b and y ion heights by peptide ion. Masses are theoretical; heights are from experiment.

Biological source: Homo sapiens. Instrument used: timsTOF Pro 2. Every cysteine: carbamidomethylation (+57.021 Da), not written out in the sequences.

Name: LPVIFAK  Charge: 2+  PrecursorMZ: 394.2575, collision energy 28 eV
218.150,"592" [y2]
310.213,"475" [b3]
365.218,"537" [y3]
423.297,"611" [b4]
478.302,"407" [y4]
577.371,"999" [y5]
674.424,"524" [y6]

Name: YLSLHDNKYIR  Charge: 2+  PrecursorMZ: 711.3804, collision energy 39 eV
277.155,"93" [b2]
364.187,"784" [b3]
451.266,"495" [y3]
579.361,"588" [y4]
614.330,"448" [b5]
693.404,"523" [y5]
729.357,"887" [b6]
808.431,"486" [y6]
945.490,"999" [y7]
971.495,"327" [b8]
1058.574,"747" [y8]
1134.558,"551" [b9]
1145.606,"467" [y9]
1247.642,"560" [b10]

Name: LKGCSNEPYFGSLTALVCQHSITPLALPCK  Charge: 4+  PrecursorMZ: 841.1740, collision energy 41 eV
242.186,"440" [b2]
395.182,"605" [b7++]
404.196,"999" [y3]
443.708,"618" [b8++]
459.238,"427" [b4]
517.280,"572" [y4]
525.240,"434" [b9++]
546.270,"657" [b5]
588.317,"480" [y5]
618.842,"624" [y11++]
660.313,"302" [b6]
670.801,"467" [b12++]
762.887,"381" [y13++]
777.867,"552" [b14++]
789.356,"447" [b7]
798.454,"559" [y7]
812.421,"493" [y14++]
813.385,"717" [b15++]
868.963,"493" [y15++]
886.409,"381" [b8]
899.502,"302" [y8]
904.482,"624" [y16++]
955.005,"598" [y17++]
1011.547,"381" [y18++]
1012.586,"335" [y9]
1049.472,"493" [b9]
1055.063,"440" [y19++]
1083.574,"592" [y20++]
1099.618,"447" [y10]
1157.108,"631" [y21++]
1175.551,"532" [b21++]
1196.541,"59" [b10]
1232.093,"342" [b22++]
1236.677,"500" [y11]
1238.640,"342" [y22++]
1253.562,"171" [b11]
1340.594,"289" [b12]
1554.726,"66" [b14]

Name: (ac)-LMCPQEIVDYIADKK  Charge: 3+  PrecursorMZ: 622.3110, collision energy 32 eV
390.235,"207" [y3]
461.272,"864" [y4]
476.261,"999" [y8++]
574.356,"657" [y5]
661.354,"675" [y11++]
672.284,"81" [b5]
709.880,"756" [y12++]
737.419,"171" [y6]
852.446,"495" [y7]
951.515,"594" [y8]
1064.599,"531" [y9]
1193.641,"495" [y10]
1321.700,"99" [y11]

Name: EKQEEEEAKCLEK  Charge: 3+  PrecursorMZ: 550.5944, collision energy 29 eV
374.705,"894" [y6++]
389.239,"653" [y3]
439.226,"725" [y7++]
503.747,"693" [y8++]
549.270,"346" [y4]
551.257,"942" [b9++]
568.269,"999" [y9++]
631.272,"540" [b10++]
632.790,"612" [y10++]
644.289,"306" [b5]
677.365,"459" [y5]
687.814,"475" [b11++]
696.819,"870" [y11++]
748.402,"620" [y6]
752.335,"322" [b12++]
773.331,"435" [b6]
877.445,"338" [y7]
902.374,"370" [b7]
973.411,"322" [b8]
1135.530,"379" [y9]

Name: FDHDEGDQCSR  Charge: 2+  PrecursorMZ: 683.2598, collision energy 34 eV
400.162,"999" [b3]
515.188,"718" [b4]
550.240,"747" [y4]
644.231,"456" [b5]
722.289,"223" [y6]
816.279,"485" [b7]
851.331,"562" [y7]
966.358,"737" [y8]
1103.417,"640" [y9]

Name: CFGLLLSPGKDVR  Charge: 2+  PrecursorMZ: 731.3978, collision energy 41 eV
274.187,"287" [y2]
308.106,"430" [b2]
365.128,"489" [b3]
389.214,"261" [y3]
478.212,"650" [b4]
574.331,"48" [y5]
591.296,"169" [b5]
671.383,"999" [y6]
704.380,"92" [b6]
758.416,"503" [y7]
791.412,"202" [b7]
871.500,"202" [y8]
984.584,"474" [y9]
1097.668,"224" [y10]
1154.689,"180" [y11]
1188.608,"305" [b11]